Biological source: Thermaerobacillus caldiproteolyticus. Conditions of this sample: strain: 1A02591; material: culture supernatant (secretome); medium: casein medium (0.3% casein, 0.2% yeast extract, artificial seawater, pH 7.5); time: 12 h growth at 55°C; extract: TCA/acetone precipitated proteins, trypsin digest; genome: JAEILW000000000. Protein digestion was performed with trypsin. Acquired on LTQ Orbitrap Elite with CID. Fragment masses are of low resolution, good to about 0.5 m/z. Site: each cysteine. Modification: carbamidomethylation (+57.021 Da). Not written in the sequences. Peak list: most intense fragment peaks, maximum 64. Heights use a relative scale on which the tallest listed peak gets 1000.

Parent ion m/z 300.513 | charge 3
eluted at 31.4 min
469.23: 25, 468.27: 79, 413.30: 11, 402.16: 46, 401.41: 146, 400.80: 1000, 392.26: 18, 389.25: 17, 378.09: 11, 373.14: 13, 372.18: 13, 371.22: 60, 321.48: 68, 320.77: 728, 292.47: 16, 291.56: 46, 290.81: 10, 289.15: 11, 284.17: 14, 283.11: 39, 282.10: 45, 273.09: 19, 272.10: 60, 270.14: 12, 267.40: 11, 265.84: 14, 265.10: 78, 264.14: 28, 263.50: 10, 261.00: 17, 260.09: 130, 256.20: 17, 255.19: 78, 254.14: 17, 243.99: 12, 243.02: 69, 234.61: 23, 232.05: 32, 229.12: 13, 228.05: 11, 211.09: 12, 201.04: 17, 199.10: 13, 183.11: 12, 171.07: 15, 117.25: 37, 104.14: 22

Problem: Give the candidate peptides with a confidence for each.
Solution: VCLRPVR
Match confidence: high, 98%

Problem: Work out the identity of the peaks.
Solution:
  232.05 a2
  260.09 b2
  264.14 y4++
  265.10 b4++
  320.77 y5++
  371.22 y3
  372.18 y3 isotope
  400.80 y6++

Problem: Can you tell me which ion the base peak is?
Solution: The peak at m/z 400.80 is y6++: the last 6 residues (CLRPVR), charge 2+.

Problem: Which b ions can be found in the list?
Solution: b2 and b4.

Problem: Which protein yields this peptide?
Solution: Isocitrate dehydrogenase [NADP] (HNR31_000536, A0A7V9Z4B3), residues 117 to 123.

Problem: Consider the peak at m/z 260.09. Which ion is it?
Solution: Identity of m/z 260.09: b2 - the first 2 residues (VC), charge 1+.